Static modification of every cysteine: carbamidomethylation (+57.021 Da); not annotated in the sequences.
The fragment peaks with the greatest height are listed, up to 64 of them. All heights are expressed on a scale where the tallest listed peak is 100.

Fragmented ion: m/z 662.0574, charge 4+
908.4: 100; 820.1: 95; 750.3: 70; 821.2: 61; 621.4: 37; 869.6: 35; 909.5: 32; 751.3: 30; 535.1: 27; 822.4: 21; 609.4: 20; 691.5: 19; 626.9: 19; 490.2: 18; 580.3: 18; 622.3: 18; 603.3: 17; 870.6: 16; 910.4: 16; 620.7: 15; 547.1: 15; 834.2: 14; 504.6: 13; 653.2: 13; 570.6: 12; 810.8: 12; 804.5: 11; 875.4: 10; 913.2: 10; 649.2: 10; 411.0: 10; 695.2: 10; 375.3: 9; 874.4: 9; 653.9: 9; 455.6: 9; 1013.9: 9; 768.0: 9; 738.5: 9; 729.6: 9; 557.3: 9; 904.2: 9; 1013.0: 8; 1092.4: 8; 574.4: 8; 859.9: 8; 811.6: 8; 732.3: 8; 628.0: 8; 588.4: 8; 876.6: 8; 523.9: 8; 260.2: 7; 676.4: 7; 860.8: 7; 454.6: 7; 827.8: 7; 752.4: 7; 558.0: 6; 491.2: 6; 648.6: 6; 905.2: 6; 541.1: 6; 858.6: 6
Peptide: EHTPYMVGRPGYSYVSAEMDDIK
Confidence: near certain, 99%
Modified residues: none
Chemical formula: C116H173N29O38S2
Bonds covered: 11 of 22
Residues whose order the peaks leave open: E1-V7, G8-Y12, I22-K23
Interpreted peaks: y2 (260.2), y3 (375.3), y8++ (454.6), y4 (490.2), y4 iso1 (491.2), b14+++ (547.1), y5-H2O or b16-H2O+++ (603.3), y5 (621.4), y5 iso1 (622.3), b12++ (695.2), y6-H2O (732.3), b13++ (738.5), y6 (750.3), y6 iso1 (751.3), b14++ (820.1), b7 (858.6), b15++ (869.6), y8 (908.4), y8 iso1 (909.5), b16++ (913.2), b18++ (1013.0)

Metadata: Organism(s): Cutibacterium granulosum DSM 20700. The digest was prepared with trypsin. MS2 spectra: CID, acquired on Orbitrap Fusion Lumos. Fragment m/z values are accurate only to about 0.5.